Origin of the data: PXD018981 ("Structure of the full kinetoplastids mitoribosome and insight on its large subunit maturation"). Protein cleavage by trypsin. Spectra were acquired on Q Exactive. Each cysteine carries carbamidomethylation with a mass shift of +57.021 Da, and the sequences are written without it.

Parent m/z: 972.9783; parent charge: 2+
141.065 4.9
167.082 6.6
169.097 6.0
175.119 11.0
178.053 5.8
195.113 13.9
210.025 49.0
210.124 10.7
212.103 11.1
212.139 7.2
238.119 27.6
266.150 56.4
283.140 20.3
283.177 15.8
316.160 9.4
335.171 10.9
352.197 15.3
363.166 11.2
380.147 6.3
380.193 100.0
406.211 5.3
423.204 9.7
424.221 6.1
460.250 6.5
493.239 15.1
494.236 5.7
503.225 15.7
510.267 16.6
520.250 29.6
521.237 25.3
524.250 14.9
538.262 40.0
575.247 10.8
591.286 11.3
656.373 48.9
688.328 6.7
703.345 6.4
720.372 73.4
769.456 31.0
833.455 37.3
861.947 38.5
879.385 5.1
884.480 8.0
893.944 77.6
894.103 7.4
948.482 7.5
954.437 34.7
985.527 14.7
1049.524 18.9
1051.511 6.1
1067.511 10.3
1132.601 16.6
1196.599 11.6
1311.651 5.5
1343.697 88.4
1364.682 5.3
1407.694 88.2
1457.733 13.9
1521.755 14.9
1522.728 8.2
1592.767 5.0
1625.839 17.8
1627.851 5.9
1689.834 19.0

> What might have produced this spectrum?
GTPPANPNFTDIPVTTM[+15.9949]R
Estimated confidence: 99%
Other candidates: -

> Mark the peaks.
175.119  y1+ +R
423.204  y3+ +TM[+15.9949]
524.250  y4+ +T
720.372  y6+ +PV
833.455  y7+ +I
948.482  y8+ +D
1049.524  y9+ +T
1196.599  y10+ +F
1407.694  y12+ +PN
1592.767  y14+ +AN
1689.834  y15+ +P
893.944  y16++ +P
424.221  b5+
538.262  b6+ +N
460.250  y4-CH4SO+
656.373  y6-CH4SO+
703.345  y6-NH3+
769.456  y7-CH4SO+
884.480  y8-CH4SO+
985.527  y9-CH4SO+
1132.601  y10-CH4SO+
1343.697  y12-CH4SO+
1457.733  y13-CH4SO+
861.947  y16-CH4SO++
141.065  b2-H2O+
238.119  b3-H2O+
335.171  b4-H2O+
406.211  b5-H2O+
520.250  b6-H2O+
521.237  b6-NH3+
510.267  a6+
169.097  int PA
195.113  int PP
212.103  int NP
266.150  int PPA
283.140  int PAN
363.166  int NFT
380.193  int PPAN
494.236  int PANPN
575.247  int PNFTD
591.286  int PPANPN
688.328  int PNFTDI

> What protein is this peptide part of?
Dihydrolipoamide acetyltransferase component of pyruvate dehydrogenase complex (LtaPh_3627200, A0A640KUM4, Leishmania tarentolae), residues 221 to 238.

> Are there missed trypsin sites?
Zero missed sites.